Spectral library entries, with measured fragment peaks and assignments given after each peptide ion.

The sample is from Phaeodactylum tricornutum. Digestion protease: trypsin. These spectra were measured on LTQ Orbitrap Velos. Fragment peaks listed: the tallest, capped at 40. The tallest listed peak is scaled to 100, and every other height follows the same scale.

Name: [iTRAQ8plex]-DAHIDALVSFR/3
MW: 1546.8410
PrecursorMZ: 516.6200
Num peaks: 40
110.071 28 immonium H
136.076 8
209.103 11 internal AH
219.194 9
300.673 21
305.210 14 tag ion
314.169 8
314.670 100 b3++
371.211 27 b4++
405.244 44
407.720 12
409.220 9 y3
418.294 14
420.237 52 b1
428.725 50 b5++
451.316 68
464.244 35 b6++
491.271 31 b2
508.288 23 y4
509.848 7
510.617 15 prec-H2O+++
520.787 12 b7++
529.292 11 y9++
531.377 22
564.406 6
564.812 70 y10++
580.361 8
598.388 16
621.370 17 y5
628.332 35 b3
638.343 25
670.425 6
692.408 31 y6
712.424 8
737.412 19
805.477 7
807.435 97 y7
809.472 9
920.521 47 y8
947.550 7
Probability: 0.99

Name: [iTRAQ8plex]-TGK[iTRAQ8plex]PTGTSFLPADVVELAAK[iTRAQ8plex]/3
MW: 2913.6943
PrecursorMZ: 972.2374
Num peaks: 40
139.087 7
149.117 7
201.184 7
203.183 7
205.190 8
219.195 10
221.194 9
223.201 14
284.124 15 internal PAD
305.208 10 tag ion
383.192 12 internal PADV
406.255 7 b1
448.291 11 b3++
451.313 28 y1
522.350 31 y2
593.387 36 y3
611.302 7 internal PADVVE
669.891 17 b8++
706.473 20 y4
729.429 22
734.420 19 b9-H2O++
742.930 8
743.425 58 b9++
785.968 19
799.469 10
799.967 100 b10++
835.515 32 y5
884.013 9 b12++
895.573 15 b3
934.586 22 y6
941.525 43 b13++
991.060 23 b14++
1033.661 9 y7
1040.592 14 b15++
1105.115 15 b16++
1148.672 7 y8
1305.748 15
1316.768 54 y10
1485.843 7 b9
1598.930 16 b10
Probability: 0.99